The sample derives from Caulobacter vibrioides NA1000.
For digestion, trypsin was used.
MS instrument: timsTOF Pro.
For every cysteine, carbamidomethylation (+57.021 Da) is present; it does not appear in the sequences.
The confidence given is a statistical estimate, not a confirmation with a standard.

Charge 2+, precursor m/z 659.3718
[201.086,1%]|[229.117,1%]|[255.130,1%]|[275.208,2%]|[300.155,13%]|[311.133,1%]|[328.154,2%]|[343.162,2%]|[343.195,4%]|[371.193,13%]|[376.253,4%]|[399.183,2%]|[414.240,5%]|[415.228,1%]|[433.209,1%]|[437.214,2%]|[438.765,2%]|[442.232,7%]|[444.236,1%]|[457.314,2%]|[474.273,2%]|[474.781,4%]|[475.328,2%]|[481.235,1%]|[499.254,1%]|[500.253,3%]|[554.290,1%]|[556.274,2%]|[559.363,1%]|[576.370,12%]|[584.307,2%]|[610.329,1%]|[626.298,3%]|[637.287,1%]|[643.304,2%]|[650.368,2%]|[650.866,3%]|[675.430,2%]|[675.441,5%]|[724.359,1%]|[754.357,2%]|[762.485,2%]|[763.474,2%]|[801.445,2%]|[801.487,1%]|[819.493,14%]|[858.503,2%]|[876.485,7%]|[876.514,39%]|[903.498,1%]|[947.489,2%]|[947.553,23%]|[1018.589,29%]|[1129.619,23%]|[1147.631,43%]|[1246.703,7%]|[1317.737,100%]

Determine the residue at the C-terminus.
Lysine, symbol K.

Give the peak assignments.
275.208  y_2 +KK
376.253  y_3 +T
475.328  y_4 +V
576.370  y_5 +T
675.441  y_6 +V
819.493  y_8 +GS
876.514  y_9 +G
438.765  y_9 2+
947.553  y_10 +A
474.273  y_10 2+
1018.589  y_11 +A
1147.631  y_12 +E
1246.703  y_13 +V
300.155  b_3 +AVE
371.193  b_4 +A
442.232  b_5 +A
499.254  b_6 +G
556.274  b_7 +G
643.304  b_8 +S
457.314  y_4-H2O
801.487  y_8-H2O
858.503  y_9-H2O
1129.619  y_12-H2O
481.235  b_6-H2O
724.359  b_9-H2O
343.195  a_4
650.368  precursor-H2O 2+
650.866  precursor-NH3 2+
1317.737  precursor
201.086  internal-EA
229.117  internal-VE

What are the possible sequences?
AVEAAGGSVTVTKK
Estimated confidence: very high, 99%

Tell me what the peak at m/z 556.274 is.
m/z 556.274 corresponds to b_7, i.e. the first 7 residues (AVEAAGG), charge 1+.

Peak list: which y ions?
y2, y3, y4, y5, y6, y8, y9, y10, y11, y12 and y13.

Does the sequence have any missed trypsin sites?
The enzyme failed to cut after K13, giving a count of 1.